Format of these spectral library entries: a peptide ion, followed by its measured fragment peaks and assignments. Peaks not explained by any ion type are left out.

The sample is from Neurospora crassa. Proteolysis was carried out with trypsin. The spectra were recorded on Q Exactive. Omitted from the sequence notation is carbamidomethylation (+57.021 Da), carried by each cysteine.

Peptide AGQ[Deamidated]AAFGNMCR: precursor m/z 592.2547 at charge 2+
> [101.071,21] = a2
> [112.087,5] = Imm-R-NH3
> [120.081,100] = Imm-F
> [129.066,37] = b2
> [133.043,8] = Imm-C(cam)
> [158.093,14] = y1-NH3
> [175.119,74] = y1
> [230.113,8] = a3
> [258.108,50] = b3
> [318.122,13] = y2-NH3
> [319.140,9] = int FGN
> [329.146,13] = b4
> [335.147,4] = y2
> [466.186,7] = y3
> [580.231,10] = y4
> [637.254,66] = y5
> [767.296,7] = y6-NH3
> [784.323,73] = y6
> [855.358,51] = y7
> [926.394,26] = y8
Assignment confidence: 0.98

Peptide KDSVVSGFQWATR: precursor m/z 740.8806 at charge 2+
> [101.071,8] = Imm-Q
> [101.108,11] = a1
> [120.081,48] = Imm-F
> [158.092,8] = y1-NH3
> [159.092,7] = Imm-W
> [159.113,7] = int SV-CO
> [169.097,9] = int SV-H2O
> [175.119,35] = y1
> [187.108,5] = int SV
> [226.118,27] = b2-H2O
> [227.102,19] = b2-NH3
> [244.129,45] = b2
> [276.163,6] = y2
> [284.125,11] = int DSV-H2O
> [302.134,5] = int DSV
> [313.151,5] = b3-H2O
> [331.161,11] = b3
> [343.197,12] = int VVSG
> [347.204,9] = y3
> [402.235,16] = a4
> [412.218,5] = b4-H2O
> [430.227,9] = b4
> [501.304,12] = a5
> [529.298,6] = b5
> [533.283,9] = y4
> [661.340,9] = y5
> [808.412,9] = y6
> [865.430,34] = y7
> [934.446,6] = y8-H2O
> [952.463,100] = y8
> [1051.532,71] = y9
> [1150.600,16] = y10
> [1237.628,34] = y11
> [1352.657,22] = y12
Assignment confidence: 0.99